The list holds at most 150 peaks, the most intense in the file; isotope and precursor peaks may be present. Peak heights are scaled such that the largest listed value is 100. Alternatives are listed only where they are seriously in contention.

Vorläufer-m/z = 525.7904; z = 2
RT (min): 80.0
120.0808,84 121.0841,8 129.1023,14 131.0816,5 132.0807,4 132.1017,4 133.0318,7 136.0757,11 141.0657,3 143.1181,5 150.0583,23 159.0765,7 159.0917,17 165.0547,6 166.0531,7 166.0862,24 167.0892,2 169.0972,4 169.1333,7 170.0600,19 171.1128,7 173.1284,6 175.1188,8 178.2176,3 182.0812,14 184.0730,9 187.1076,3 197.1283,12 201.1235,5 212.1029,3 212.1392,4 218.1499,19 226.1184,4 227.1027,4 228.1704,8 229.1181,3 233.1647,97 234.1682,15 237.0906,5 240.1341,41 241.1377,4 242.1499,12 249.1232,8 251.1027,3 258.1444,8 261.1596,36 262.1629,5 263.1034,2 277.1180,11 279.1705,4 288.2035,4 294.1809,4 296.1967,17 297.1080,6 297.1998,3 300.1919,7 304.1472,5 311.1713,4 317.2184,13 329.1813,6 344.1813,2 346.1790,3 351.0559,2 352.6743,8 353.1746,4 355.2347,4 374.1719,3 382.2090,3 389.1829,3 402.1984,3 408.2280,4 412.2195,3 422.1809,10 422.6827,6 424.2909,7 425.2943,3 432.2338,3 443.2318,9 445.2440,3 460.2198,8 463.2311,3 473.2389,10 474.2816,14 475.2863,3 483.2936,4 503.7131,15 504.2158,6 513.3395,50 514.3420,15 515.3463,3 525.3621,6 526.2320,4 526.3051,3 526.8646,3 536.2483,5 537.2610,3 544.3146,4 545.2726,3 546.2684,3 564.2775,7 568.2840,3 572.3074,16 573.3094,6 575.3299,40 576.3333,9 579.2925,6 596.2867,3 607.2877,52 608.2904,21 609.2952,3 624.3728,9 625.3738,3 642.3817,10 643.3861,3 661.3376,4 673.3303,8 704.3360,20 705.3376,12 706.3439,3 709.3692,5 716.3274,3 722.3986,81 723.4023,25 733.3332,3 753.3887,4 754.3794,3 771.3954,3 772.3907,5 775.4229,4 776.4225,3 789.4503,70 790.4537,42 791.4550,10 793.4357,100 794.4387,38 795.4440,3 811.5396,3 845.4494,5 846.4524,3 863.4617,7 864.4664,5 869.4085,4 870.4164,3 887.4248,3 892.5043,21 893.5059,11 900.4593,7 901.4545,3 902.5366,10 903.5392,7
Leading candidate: GTVAFTWLR - 99%
Mods: none; Chemical formula: C50H75N13O12; Calculated monoisotopic mass: 1049.5658 Da; Share of listed intensity explained: 33%; Backbone bonds with an ion: 7 of 8; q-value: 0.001; Protein's organism: Homo sapiens
Identified fragments:
immonium F	120.0808
immonium F isotope	121.0841
a2	131.0816
b2-H2O	141.0657
b2	159.0765
immonium W	159.0917
y1	175.1188
b3-H2O	240.1341
b3-H2O isotope	241.1377
b3	258.1444
y2	288.2035
b4-H2O	311.1713
b4	329.1813
y3	474.2816
y3 isotope	475.2863
y4	575.3299
y4 isotope	576.3333
y5	722.3986
y5 isotope	723.4023
y6-H2O	775.4229
y6-H2O isotope	776.4225
y6	793.4357
y6 isotope	794.4387
y6 2nd isotope	795.4440
y7	892.5043
y7 isotope	893.5059
Another precursor seems to contribute: FLFEPVVKA (2+), giving y2 218.1499, b2 261.1596, y3 317.2184, b3 408.2280, y5 513.3395, y6 642.3817, y7 789.4503, y8 902.5366

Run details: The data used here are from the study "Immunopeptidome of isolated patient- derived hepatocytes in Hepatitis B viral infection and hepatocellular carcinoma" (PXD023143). Sample from Homo sapiens. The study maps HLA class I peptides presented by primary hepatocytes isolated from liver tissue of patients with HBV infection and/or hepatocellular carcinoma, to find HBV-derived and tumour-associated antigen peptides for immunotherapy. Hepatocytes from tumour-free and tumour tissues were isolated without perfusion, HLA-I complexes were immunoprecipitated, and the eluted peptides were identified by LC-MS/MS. Recorded for this sample: extract: HLA-I bound peptides (immunoprecipitation). Digestion protocol: none (no protease). Recorded with HCD fragmentation (instrument: Orbitrap Fusion Lumos).